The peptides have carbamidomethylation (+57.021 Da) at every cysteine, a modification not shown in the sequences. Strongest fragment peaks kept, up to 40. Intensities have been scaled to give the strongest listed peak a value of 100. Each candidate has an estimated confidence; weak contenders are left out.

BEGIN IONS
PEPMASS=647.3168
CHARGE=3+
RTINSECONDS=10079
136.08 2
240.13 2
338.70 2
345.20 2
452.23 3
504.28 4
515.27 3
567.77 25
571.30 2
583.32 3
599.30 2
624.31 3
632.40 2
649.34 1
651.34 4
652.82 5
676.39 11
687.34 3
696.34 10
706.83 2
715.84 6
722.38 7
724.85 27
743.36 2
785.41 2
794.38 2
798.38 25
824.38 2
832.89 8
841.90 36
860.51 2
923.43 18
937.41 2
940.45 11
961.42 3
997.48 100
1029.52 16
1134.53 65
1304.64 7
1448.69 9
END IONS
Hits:
* GTVSFGSGLHGW[+31.9898]AFTVER [90%]
Mods: dioxidation on W12
Formula: C87H126N24O27
Theoretical neutral mass: 1938.9224 Da
Explained intensity: 86%
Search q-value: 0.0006
Interpreted peaks: 504.28 (y4); 651.34 (y5); 722.38 (y6); 940.45 (y7); 997.48 (y8); 1134.53 (y9); 567.77 (y9 2+); 624.31 (y10 2+); 1304.64 (y11); 652.82 (y11 2+); 696.34 (y12 2+); 1448.69 (y13); 724.85 (y13 2+); 798.38 (y14 2+); 841.90 (y15 2+); 923.43 (y7-NH3); 687.34 (y12-H2O 2+); 715.84 (y13-H2O 2+); 832.89 (y15-H2O 2+); 240.13 (b3-H2O)

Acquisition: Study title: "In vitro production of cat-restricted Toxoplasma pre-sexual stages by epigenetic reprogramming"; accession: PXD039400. The study covers Homo sapiens and Toxoplasma gondii RH. Digestion protease: trypsin. The instrument was Q Exactive HF.